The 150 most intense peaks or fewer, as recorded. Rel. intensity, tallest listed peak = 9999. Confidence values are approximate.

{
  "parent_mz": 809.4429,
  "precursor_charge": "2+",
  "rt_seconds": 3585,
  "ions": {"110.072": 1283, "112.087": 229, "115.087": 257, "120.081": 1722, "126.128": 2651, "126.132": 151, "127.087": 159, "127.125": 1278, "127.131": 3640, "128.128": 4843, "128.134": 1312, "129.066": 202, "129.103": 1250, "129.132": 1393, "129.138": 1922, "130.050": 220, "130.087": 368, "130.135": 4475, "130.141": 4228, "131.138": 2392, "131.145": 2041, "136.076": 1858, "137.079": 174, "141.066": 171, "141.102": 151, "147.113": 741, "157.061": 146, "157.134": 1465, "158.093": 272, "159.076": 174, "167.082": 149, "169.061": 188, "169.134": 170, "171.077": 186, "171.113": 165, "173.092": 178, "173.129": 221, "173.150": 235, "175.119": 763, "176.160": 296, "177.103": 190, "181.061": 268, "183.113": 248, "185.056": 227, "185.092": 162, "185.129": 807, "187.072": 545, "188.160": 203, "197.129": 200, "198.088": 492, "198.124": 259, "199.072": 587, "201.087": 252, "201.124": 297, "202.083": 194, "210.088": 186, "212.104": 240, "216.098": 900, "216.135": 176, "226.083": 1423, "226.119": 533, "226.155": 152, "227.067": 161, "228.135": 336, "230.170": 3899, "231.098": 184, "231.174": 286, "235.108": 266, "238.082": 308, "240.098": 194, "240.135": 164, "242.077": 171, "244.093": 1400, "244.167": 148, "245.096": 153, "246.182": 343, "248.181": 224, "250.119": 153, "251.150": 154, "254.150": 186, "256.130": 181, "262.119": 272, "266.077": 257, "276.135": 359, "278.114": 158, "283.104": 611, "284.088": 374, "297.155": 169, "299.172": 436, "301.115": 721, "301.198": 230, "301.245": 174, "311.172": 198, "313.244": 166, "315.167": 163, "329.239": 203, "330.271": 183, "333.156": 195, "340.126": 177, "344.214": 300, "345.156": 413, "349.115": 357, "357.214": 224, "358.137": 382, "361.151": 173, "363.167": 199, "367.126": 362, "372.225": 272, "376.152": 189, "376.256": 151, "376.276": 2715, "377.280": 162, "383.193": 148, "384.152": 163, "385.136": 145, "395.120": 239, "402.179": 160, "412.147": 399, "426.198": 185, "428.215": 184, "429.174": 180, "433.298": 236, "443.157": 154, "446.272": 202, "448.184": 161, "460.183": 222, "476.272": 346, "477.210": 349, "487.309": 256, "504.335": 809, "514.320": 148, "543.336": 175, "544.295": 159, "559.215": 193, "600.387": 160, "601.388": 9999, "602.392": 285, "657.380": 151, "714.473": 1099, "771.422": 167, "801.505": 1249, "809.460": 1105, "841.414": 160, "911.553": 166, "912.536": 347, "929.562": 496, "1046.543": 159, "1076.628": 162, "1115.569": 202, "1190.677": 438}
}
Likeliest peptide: AINEGGFQSLPQK[+229.1629]
Posterior probability: 99%
PTMs: a TMT 6/10/11-plex tag on K13
Formula: C69[13C]4H117N18[15N]O22
Source protein: Electron transfer flavoprotein-ubiquinone oxidoreductase (Etf-QO, Q7JWF1)
Taxon: Drosophila melanogaster
Assignments: 376.276 is y1+ | 504.335 is y2+ | 601.388 is y3+ | 714.473 is y4+ | 801.505 is y5+ | 929.562 is y6+ | 1076.628 is y7+ | 1190.677 is y9+ | 185.129 is b2+ | 299.172 is b3+ | 428.215 is b4+ | 487.309 is y2-NH3+ | 911.553 is y6-H2O+ | 912.536 is y6-NH3+ | 157.134 is a2+ | 159.076 is EG-CO internal | 169.061 is EG-H2O internal | 173.129 is SL-CO internal | 183.113 is SL-H2O internal | 187.072 is EG internal | 198.088 is QS-H2O internal | 198.124 is PQ-CO internal | 201.124 is SL internal | 216.098 is QS internal | 226.083 is NE-H2O internal | 226.119 is PQ internal | 228.135 is IN internal | 244.093 is NE internal | 262.119 is GGF internal | 276.135 is FQ internal | 283.104 is NEG-H2O internal | 301.115 is NEG internal | 333.156 is GFQ internal | 345.156 is FQS-H2O internal | 358.137 is NEGG internal | 363.167 is FQS internal | 120.081 is immonium F | 230.170 is cleaved tag | 126.128 is tag reporter | 126.132 is tag reporter | 127.125 is tag reporter | 127.131 is tag reporter | 128.128 is tag reporter | 128.134 is tag reporter | 129.132 is tag reporter | 129.138 is tag reporter | 130.135 is tag reporter | 130.141 is tag reporter | 131.138 is tag reporter | 131.145 is tag reporter | 231.174 is cleaved tag 13C | 245.096 is NE internal 13C | 377.280 is y1+ 13C | 602.392 is y3+ 13C

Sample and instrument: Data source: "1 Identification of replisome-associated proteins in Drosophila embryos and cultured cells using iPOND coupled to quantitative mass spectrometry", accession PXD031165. Sample source (organism): Drosophila melanogaster. iPOND (isolation of proteins on nascent DNA) coupled to TMT quantitative proteomics was used to identify replication fork-associated proteins in post-MZT Drosophila embryos and cultured S2 cells. EdU pulse-labelled samples were compared with thymidine chase controls across biological replicates multiplexed in one TMT experiment per system. Recorded for this sample: extract: iPOND streptavidin pull-down of EdU-labelled nascent chromatin; multiplexed conditions: EdU pulse and thymidine chase replicates. Cleavage enzyme: trypsin. Fragmentation method: HCD.